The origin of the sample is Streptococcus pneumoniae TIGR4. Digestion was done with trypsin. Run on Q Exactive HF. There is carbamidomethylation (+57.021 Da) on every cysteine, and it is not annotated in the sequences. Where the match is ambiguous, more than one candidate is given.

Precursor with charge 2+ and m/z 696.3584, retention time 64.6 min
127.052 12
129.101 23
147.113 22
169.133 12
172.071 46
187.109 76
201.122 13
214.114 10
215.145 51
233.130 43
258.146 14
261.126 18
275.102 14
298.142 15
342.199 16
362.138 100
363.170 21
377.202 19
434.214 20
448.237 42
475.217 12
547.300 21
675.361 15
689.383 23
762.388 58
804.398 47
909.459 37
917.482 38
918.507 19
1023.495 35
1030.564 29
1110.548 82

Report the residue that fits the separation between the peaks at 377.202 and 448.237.
The residue matching the gap of 71.035 is alanine (A), residue mass 71.037.

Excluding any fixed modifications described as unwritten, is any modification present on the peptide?
Yes, as follows: oxidation on M3.

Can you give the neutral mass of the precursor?
The neutral mass is 1390.702 Da, from (m/z − 1.00728) × 2.

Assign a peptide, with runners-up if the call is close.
{"DVM(ox)LLDLQATEK": "99%"}

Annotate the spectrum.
[(147.11, "y1"), (377.20, "y3"), (448.24, "y4"), (689.38, "y6"), (804.40, "y7"), (917.48, "y8"), (1030.56, "y9"), (362.14, "b3"), (475.22, "b4"), (129.10, "y1-H2O"), (258.15, "y2-H2O"), (187.11, "a2"), (233.13, "internal M(ox)L-CO"), (261.13, "internal M(ox)L"), (342.20, "internal LLD")]

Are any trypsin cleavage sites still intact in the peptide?
Missed sites: 0.

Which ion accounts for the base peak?
That peak, m/z 362.138, is b3: the first 3 residues (DVM), charge 1+.

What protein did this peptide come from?
PTS system, fructose specific IIABC components (SP_0877, A0A0H2UPH7), residues 10 to 21.